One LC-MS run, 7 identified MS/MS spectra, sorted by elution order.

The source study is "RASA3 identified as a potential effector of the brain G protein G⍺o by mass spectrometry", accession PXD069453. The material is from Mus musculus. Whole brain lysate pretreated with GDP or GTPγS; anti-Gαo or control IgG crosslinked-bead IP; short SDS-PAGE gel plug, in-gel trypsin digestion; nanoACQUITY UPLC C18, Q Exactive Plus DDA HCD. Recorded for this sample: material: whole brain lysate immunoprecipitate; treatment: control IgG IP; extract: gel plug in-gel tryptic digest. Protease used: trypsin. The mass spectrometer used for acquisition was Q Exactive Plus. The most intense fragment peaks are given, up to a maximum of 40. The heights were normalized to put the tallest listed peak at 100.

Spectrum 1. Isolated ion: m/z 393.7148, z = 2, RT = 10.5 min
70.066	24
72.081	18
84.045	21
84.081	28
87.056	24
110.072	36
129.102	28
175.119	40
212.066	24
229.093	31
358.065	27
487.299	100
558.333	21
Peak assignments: 175.119 is y1+; 487.299 is y4+; 558.333 is y5+; 229.093 is b2+; 212.066 is b2-NH3+; 87.056 is a1+; 70.066 is immonium P; 84.081 is immonium K-NH3
Proposed sequence: NNAPSKR, 0.95
PTMs: none
Precursor mass error: +0.8 ppm
From protein: Unconventional myosin-XVIIIa (Myo18a, Q9JMH9)
Location: 1673-1679
Observed mass: 785.415 Da
Order not fixed by the main ion series: P4-K6

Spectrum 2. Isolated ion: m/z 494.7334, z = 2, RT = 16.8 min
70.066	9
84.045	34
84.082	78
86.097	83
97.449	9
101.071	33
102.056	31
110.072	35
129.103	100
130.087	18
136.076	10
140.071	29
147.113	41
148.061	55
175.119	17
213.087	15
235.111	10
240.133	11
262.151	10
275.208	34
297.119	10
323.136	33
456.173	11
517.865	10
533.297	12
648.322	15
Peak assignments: 147.113 is y1+; 275.208 is y2+; 533.297 is y4+; 648.322 is y5+; 213.087 is b2+; 456.173 is b4+; 129.103 is y1-H2O+; 130.087 is y1-NH3+; 323.136 is b3-H2O+; 84.045 is a1+; 84.082 is immonium K-NH3; 101.071 is immonium Q; 102.056 is immonium E
Proposed sequence: [Gln->pyro-Glu]-QTQDEEKK, 0.99
PTMs: cyclisation to pyroglutamate on the N-terminus
Precursor mass error: +1.4 ppm
From protein: Arf-GAP with SH3 domain, ANK repeat and PH domain-containing protein 1 (Asap1, Q9QWY8)
Location: 277-284
Observed mass: 987.452 Da
Order not fixed by the main ion series: Q1-T2

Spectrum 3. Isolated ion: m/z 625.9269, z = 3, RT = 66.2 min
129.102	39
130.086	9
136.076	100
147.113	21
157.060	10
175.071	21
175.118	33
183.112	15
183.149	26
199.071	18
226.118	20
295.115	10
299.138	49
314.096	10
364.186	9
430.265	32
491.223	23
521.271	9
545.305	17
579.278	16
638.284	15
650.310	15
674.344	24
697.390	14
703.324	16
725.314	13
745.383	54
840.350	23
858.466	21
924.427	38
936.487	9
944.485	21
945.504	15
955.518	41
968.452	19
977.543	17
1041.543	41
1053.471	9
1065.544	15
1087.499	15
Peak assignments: 175.118 is y1+; 491.223 is y5+; 638.284 is y6+; 725.314 is y7+; 840.350 is y8+; 968.452 is y9+; 314.096 is b3-H2O+; 175.071 is a2+
Proposed sequence: DSESC[Carbamidomethyl]ESLKDSFGSGDR, 0.90
PTMs: carbamidomethylation on C5
Precursor mass error: +0.0 ppm
From protein: Phospholipid phosphatase-related protein type 4 (Plppr4, Q7TME0)
Location: 672-688
Observed mass: 1874.759 Da
Order not fixed by the main ion series: D1-L8, G13-D16

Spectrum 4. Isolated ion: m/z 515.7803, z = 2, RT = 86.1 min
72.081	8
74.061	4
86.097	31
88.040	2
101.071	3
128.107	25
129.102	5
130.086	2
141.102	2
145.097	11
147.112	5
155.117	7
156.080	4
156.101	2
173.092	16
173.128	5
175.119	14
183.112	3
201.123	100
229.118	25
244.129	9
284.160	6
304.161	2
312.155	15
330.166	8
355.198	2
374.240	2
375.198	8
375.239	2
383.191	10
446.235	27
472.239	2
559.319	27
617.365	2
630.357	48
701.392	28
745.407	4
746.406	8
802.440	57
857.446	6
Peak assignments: 175.119 is y1+; 304.161 is y2+; 375.198 is y3+; 446.235 is y4+; 559.319 is y5+; 630.357 is y6+; 701.392 is y7+; 802.440 is y8+; 229.118 is b2+; 330.166 is b3+; 472.239 is b5+; 312.155 is b3-H2O+; 383.191 is b4-H2O+; 88.040 is a1+; 201.123 is a2+; 145.097 is int. TA-CO; 173.092 is int. TA; 244.129 is int. TAA; 74.061 is immonium T; 86.097 is immonium L/I
Proposed sequence: DITAALAAER, 0.99
PTMs: none
Precursor mass error: +0.6 ppm
From protein: Dynamin-1 (Dnm1, P39053)
Location: 247-256
Observed mass: 1029.546 Da
Order not fixed by the main ion series: D1-I2

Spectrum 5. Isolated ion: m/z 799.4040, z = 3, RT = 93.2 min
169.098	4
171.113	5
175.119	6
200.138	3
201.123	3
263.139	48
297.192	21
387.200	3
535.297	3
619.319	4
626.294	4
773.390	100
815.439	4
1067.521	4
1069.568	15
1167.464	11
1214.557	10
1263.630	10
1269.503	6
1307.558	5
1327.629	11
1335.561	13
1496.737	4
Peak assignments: 175.119 is y1+; 619.319 is y6+; 773.390 is y8+; 387.200 is y8++; 1069.568 is y11+; 535.297 is y11++; 171.113 is b2+; 1067.521 is b10+; 1214.557 is b11+; 1327.629 is b12+; 169.098 is int. PA; 200.138 is int. AK; 297.192 is int. PAK
Proposed sequence: GLYDGPVHEVM[Oxidation]LPAKPGSGTQAR, 0.90
PTMs: oxidation on M11
Precursor mass error: -2.2 ppm
From protein: Dihydropyrimidinase-related protein 4 (Dpysl4, O35098)
Location: 497-519
Observed mass: 2395.190 Da
Order not fixed by the main ion series: G1-L2, Y3-V10, P13-K15, P16-G17, S18-A22

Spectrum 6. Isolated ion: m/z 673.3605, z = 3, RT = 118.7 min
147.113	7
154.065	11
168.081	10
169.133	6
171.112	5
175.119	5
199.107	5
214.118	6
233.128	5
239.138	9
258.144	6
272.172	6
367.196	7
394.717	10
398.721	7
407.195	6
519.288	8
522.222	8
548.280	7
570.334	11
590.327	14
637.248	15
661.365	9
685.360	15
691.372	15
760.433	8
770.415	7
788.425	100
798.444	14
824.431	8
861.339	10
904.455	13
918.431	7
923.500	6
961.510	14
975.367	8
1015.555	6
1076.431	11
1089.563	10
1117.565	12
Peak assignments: 175.119 is y1+; 519.288 is y5+; 590.327 is y6+; 691.372 is y7+; 788.425 is y8+; 394.717 is y8++; 1015.555 is y10+; 904.455 is b8+; 1117.565 is b10+; 770.415 is y8-H2O+; 1089.563 is a10+; 171.112 is int. GL; 199.107 is int. PT; 214.118 is int. VN; 258.144 is int. ASV
Proposed sequence: DKNNYVGLVNIPTASVTGR, 0.90
PTMs: none
Precursor mass error: +0.2 ppm
From protein: RAS protein activator like 2 (Rasal2, E9PW37)
Location: 389-407
Observed mass: 2017.060 Da
Order not fixed by the main ion series: D1-L8, S15-G18

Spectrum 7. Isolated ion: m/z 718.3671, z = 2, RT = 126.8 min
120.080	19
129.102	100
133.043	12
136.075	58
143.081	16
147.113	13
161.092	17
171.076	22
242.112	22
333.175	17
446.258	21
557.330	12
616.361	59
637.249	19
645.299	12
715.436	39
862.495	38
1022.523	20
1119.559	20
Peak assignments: 147.113 is y1+; 333.175 is y3+; 446.258 is y4+; 616.361 is y6+; 715.436 is y7+; 862.495 is y8+; 1022.523 is y9+; 1119.559 is y10+; 129.102 is y1-H2O+; 171.076 is b2-H2O+; 242.112 is b3-H2O+; 161.092 is a2+; 120.080 is immonium F; 133.043 is immonium C(cam)
Proposed sequence: TSAGPC[Carbamidomethyl]FVGLLGEK, 0.99
PTMs: carbamidomethylation on C6
Precursor mass error: +1.4 ppm
From protein: NACHT and WD repeat domain-containing protein 2 (Nwd2, Q6P5U7)
Location: 112-125
Observed mass: 1434.720 Da
Order not fixed by the main ion series: T1-G4, G9-L10, G12-E13